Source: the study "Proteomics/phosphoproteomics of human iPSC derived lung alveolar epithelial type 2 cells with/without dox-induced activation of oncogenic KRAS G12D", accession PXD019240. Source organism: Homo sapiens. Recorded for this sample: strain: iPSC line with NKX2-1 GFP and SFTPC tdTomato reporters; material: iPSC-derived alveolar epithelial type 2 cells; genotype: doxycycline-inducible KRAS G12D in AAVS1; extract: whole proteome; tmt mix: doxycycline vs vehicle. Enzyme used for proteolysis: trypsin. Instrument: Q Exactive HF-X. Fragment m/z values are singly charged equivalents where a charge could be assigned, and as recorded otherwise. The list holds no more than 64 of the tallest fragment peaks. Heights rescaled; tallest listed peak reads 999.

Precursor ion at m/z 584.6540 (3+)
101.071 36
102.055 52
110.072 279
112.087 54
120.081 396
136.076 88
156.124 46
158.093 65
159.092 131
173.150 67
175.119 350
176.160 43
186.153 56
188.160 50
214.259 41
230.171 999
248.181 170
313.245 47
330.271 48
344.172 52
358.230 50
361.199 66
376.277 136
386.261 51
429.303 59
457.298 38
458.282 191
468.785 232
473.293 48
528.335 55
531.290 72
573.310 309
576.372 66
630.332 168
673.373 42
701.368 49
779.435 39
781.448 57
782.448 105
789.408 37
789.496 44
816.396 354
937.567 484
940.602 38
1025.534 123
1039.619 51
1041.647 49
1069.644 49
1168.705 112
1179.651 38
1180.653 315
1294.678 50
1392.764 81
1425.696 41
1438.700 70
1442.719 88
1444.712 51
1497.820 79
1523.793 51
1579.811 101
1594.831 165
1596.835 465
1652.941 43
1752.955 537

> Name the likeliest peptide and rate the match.
(tmt)-K(succ)DGADFAK(tmt)WR
Match confidence: 0.90

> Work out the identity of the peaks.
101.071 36 ?
102.055 52 ?
110.072 279 ?
112.087 54 Imm-R-NH3
120.081 396 Imm-F
136.076 88 ?
156.124 46 ?
158.093 65 y1-NH3
159.092 131 Imm-W
173.150 67 ?
175.119 350 y1
176.160 43 ?
186.153 56 ?
188.160 50 ?
214.259 41 ?
230.171 999 tag ion
248.181 170 ?
313.245 47 ?
330.271 48 ?
344.172 52 y2-NH3
358.230 50 ?
361.199 66 y2
376.277 136 ?
386.261 51 ?
429.303 59 ?
457.298 38 ?
458.282 191 b1
468.785 232 y5²⁺
473.293 48 ?
528.335 55 ?
531.290 72 ?
573.310 309 b2
576.372 66 int. FAK(tmt)
630.332 168 b3
673.373 42 a4
701.368 49 b4
779.435 39 ?
781.448 57 ?
782.448 105 ?
789.408 37 ?
789.496 44 y4
816.396 354 b5
937.567 484 ?
940.602 38 ?
1025.534 123 ?
1039.619 51 ?
1041.647 49 ?
1069.644 49 ?
1168.705 112 ?
1179.651 38 y8
1180.653 315 ?
1294.678 50 y9
1392.764 81 ?
1425.696 41 ?
1438.700 70 ?
1442.719 88 ?
1444.712 51 ?
1497.820 79 ?
1523.793 51 ?
1579.811 101 ?
1594.831 165 ?
1596.835 465 ?
1652.941 43 ?
1752.955 537 ?

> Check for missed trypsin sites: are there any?
Yes, 1; the enzyme did not cut after K8.